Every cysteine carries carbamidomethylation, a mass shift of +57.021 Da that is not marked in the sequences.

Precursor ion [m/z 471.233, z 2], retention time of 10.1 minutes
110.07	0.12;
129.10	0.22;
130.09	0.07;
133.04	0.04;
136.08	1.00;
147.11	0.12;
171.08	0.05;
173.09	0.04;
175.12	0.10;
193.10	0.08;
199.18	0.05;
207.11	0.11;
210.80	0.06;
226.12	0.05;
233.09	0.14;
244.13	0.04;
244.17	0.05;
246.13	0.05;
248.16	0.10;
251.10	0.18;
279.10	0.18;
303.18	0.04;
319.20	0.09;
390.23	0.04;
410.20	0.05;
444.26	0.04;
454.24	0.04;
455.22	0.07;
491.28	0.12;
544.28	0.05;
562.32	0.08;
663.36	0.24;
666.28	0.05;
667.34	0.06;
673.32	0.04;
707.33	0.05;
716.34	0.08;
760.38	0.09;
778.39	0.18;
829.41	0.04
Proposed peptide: YDTATAATK
Estimated probability: 0.99
Other possibilities: -
Share of listed intensity explained: 66%; Backbone bonds with an ion: 8 of 8; Source protein: Double-stranded RNA-specific adenosine deaminase-like (LOC116286315, A0A6P8GWM2); Residues: 52-60; Measured neutral mass: 940.451 Da; Order taken from the database: none
Matched peaks: 129.10 = y(1)-H2O | 130.09 = y(1)-NH3 | 136.08 = imm Y | 147.11 = y(1) | 173.09 = TA internal | 226.12 = ATA-H2O internal | 244.13 = ATA internal | 248.16 = y(2) | 251.10 = a(2) | 279.10 = b(2) | 319.20 = y(3) | 390.23 = y(4) | 491.28 = y(5) | 562.32 = y(6) | 663.36 = y(7) | 760.38 = y(8)-H2O | 778.39 = y(8)

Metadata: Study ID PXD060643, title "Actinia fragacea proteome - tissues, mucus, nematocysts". Derived from Actinia fragacea. Sample details: material: nematocysts; extract: SDT buffer protein extract, trypsin digest. Enzyme used for proteolysis: trypsin. The experiment used Q Exactive HF as its mass spectrometer.